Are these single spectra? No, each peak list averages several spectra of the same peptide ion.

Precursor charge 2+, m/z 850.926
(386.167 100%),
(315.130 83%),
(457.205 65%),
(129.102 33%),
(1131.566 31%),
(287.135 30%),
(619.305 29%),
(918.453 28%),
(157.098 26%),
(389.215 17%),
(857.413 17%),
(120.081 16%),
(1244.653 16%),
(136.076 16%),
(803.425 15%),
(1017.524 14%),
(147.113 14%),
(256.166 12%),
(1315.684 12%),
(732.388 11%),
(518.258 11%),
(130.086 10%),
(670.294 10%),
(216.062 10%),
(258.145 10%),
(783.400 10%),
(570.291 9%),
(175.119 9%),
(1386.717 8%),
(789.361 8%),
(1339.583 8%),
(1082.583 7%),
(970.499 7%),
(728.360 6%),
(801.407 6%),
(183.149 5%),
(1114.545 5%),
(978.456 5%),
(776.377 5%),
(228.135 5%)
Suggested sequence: [+43.0058]-GDVAALNVDALTENQK (0.99)
Modified residues: carbamylation on the N-terminus
Elemental formula: C70H117N21O28
Theoretical neutral mass: 1699.8377 Da
Explained intensity: 80%
Source protein: Leucine--tRNA ligase (leuS, P07813)
Residues whose order the peaks leave open: G1-D2, N14-Q15
Peak assignments: 147.11 [y1+], 389.22 [y3+], 518.26 [y4+], 619.31 [y5+], 732.39 [y6+], 803.43 [y7+], 918.45 [y8+], 1017.52 [y9+], 1131.57 [y10+], 1244.65 [y11+], 1315.68 [y12+], 1386.72 [y13+], 216.06 [b2+], 315.13 [b3+], 386.17 [b4+], 457.21 [b5+], 570.29 [b6+], 783.40 [b8+], 129.10 [y1-H2O+], 130.09 [y1-NH3+], 258.15 [y2-NH3+], 1114.55 [y10-NH3+], 287.14 [a3+], 228.14 [int. LN], 256.17 [int. AAL]

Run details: Source species: Escherichia coli. Fragment ions were generated by HCD.